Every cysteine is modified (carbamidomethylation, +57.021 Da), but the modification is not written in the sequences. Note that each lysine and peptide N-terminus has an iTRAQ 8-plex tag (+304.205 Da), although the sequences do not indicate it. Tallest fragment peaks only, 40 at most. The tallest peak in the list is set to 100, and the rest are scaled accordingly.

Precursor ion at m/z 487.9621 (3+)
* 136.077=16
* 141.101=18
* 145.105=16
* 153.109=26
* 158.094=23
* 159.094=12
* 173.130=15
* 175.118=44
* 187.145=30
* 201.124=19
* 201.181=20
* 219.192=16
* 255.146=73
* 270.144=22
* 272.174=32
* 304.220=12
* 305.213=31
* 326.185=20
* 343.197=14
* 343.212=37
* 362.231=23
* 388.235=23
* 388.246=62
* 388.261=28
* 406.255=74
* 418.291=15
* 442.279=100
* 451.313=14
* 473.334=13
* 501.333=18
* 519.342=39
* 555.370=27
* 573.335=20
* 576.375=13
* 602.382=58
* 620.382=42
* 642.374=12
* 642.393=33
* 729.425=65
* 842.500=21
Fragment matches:
* 175.118 = y1 +R
* 272.174 = y2 +P
* 343.212 = y3 +A
* 442.279 = y4 +V
* 555.370 = y5 +L
* 642.393 = y6 +S
* 729.425 = y7 +S
* 842.500 = y8 +L
* 406.255 = b1 +T
* 519.342 = b2 +I
* 620.382 = b3 +T
* 158.094 = y1-17
* 255.146 = y2-17
* 326.185 = y3-17
* 501.333 = b2-18
* 602.382 = b3-18
* 173.130 = internal LS-28
* 201.124 = internal LS
* 305.213 = cleaved tag
Candidate peptides:
  TITLSSLVAPR, probability 99%
Mods: only the fixed ones
Mass error: -15.3 ppm
Matched intensity: 65%
Organism: Arachis hypogaea

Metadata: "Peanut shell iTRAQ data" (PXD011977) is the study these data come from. The sample under study is from Arachis hypogaea. The protein sample was treated with trypsin for digestion. Acquisition was done on TripleTOF 5600.